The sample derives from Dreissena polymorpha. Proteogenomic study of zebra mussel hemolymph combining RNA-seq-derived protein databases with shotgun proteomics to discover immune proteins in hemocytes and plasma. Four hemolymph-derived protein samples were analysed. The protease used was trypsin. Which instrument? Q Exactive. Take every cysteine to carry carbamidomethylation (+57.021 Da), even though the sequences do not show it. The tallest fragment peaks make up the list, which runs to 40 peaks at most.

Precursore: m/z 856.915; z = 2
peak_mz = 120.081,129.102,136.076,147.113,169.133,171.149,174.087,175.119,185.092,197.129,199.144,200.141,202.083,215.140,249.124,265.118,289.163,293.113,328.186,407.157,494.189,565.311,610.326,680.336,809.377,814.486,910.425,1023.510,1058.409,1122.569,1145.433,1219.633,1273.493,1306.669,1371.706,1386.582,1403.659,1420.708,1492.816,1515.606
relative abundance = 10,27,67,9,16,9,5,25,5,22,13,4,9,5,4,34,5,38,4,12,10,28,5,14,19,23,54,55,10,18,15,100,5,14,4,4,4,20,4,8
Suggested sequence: YENSPVLTEDYINR
Reliability: high, 90%
Could also be: -
Modified residues: none; Molecular formula: C75H113N19O27; Explained intensity: 79%; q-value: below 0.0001; From protein: Deoxynucleoside kinase domain-containing protein (DPMN_063211, A0A9D4CB94); Residues: 243-256; Protein's organism: Dreissena polymorpha; Observed mass: 1711.815 Da; Order not shown by the fragments: Y1-E2, Y11-I12
Assignments:
136.076	imm(Y)
169.133	int PV-CO
174.087	int NS-CO
175.119	y1+
185.092	int SP
197.129	int PV
202.083	int NS
215.140	int LT
265.118	a2+
289.163	y2+
293.113	b2+
407.157	b3+
494.189	b4+
565.311	y4+
610.326	y10++
680.336	y5+
809.377	y6+
910.425	y7+
1023.510	y8+
1122.569	y9+
1219.633	y10+
1306.669	y11+
1420.708	y12+